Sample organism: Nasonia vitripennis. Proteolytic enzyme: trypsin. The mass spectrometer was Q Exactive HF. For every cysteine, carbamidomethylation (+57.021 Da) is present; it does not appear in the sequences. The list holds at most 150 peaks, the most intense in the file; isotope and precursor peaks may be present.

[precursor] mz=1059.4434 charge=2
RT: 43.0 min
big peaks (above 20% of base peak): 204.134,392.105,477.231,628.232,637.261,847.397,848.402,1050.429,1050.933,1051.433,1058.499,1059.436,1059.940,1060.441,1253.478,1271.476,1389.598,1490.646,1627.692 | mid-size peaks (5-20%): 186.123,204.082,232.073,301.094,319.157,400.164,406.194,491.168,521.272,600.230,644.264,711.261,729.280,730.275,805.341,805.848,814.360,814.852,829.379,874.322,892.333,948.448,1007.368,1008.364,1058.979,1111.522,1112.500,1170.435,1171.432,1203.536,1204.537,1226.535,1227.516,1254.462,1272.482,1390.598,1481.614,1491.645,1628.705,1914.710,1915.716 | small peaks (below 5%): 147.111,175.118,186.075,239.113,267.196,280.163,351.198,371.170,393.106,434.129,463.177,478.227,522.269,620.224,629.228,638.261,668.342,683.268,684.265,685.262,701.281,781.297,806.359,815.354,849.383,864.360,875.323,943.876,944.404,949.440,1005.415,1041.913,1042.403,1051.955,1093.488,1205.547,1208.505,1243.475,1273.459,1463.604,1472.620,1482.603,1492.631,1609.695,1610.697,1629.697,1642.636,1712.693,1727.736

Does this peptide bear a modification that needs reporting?
None.

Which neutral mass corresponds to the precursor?
2116.872 Da, which is the difference m/z − 1.00728 multiplied by 2.

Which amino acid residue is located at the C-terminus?
K, that is, lysine.

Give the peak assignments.
147.11 is y1, 186.12 is y2-H2O, 204.08 is a2, 204.13 is y2, 232.07 is b2, 239.11 is internal HT, 319.16 is y3, 392.11 is b3, 393.11 is b3 M+1, 406.19 is y4, 463.18 is a4, 477.23 is y5, 491.17 is b4, 620.22 is y6-NH3, 628.23 is b5, 637.26 is y6, 638.26 is y6 M+1, 701.28 is a6, 711.26 is b6-H2O, 729.28 is b6, 805.34 is y14-H2O 2+, 805.85 is y14-H2O 2+ M+1, 814.36 is y14 2+, 829.38 is y8-H2O, 847.40 is y8, 848.40 is y8 M+1, 874.32 is b7-H2O, 875.32 is b7-H2O M+1, 892.33 is b7, 948.45 is y9, 1007.37 is b8, 1008.36 is b8 M+1, 1050.43 is p-H2O 2+, 1050.93 is p-NH3 2+, 1051.43 is p-NH3 2+ M+1, 1059.44 is p 2+, 1059.94 is p 2+ M+1, 1060.44 is p 2+ M+2, 1093.49 is y10-H2O, 1111.52 is y10, 1170.44 is b9, 1171.43 is b9 M+1, 1208.51 is y11-H2O, 1226.54 is y11, 1253.48 is b10-H2O, 1271.48 is b10, 1272.48 is b10 M+1, 1389.60 is y12, 1390.60 is y12 M+1, 1463.60 is b12-H2O, 1472.62 is y13-H2O, 1481.61 is b12, 1490.65 is y13, 1491.65 is y13 M+1, 1609.70 is y14-H2O, 1610.70 is y14-H2O M+1, 1627.69 is y14, 1628.71 is y14 M+1, 1629.70 is y14 M+2, 1712.69 is b14, 1914.71 is b16, 1915.72 is b16 M+1

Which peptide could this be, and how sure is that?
{"CACVHTYDYTPLCASDGK": "99%"}